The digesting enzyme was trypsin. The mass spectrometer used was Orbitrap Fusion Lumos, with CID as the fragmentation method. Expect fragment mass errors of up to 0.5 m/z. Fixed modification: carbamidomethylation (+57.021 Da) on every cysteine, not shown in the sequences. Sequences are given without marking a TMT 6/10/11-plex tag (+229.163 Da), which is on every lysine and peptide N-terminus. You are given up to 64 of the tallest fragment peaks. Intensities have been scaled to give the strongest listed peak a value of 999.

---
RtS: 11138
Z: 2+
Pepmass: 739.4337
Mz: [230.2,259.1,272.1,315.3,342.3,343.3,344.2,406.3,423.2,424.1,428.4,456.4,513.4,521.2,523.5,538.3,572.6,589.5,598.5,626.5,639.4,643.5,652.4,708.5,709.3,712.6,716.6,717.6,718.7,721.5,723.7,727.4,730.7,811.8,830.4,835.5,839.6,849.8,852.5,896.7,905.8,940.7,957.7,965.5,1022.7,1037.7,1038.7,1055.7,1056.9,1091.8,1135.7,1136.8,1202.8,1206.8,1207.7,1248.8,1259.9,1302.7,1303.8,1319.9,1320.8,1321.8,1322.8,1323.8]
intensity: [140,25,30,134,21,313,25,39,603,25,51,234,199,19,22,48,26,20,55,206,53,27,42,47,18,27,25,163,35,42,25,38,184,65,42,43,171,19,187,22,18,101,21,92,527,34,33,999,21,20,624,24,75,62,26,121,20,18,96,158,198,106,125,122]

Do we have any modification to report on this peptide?
Negative.

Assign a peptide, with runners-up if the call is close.
LLGINVTDFTR
Reliability: 0.99

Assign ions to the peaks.
| m/z | ion |
|---|---|
| 259.1 | y(2)-17 |
| 315.3 | a(1) |
| 343.3 | b(1) |
| 406.3 | y(3)-17 |
| 423.2 | y(3) |
| 424.1 | y(3) isotope |
| 428.4 | a(2) |
| 456.4 | b(2) |
| 513.4 | b(3) |
| 538.3 | y(4) |
| 598.5 | a(4) |
| 626.5 | b(4) |
| 639.4 | y(5) |
| 712.6 | a(5) |
| 730.7 | precursor-18^2+ |
| 835.5 | y(7)-17 |
| 839.6 | b(6) |
| 852.5 | y(7) |
| 940.7 | b(7) |
| 965.5 | y(8) |
| 1022.7 | y(9) |
| 1037.7 | b(8)-18 |
| 1055.7 | b(8) |
| 1056.9 | b(8) isotope |
| 1135.7 | y(10) |
| 1136.8 | y(10) isotope |
| 1202.8 | b(9) |
| 1303.8 | b(10) |

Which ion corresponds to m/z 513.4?
At m/z 513.4 the ion is b(3), which denotes the first 3 residues (LLG), charge 1+.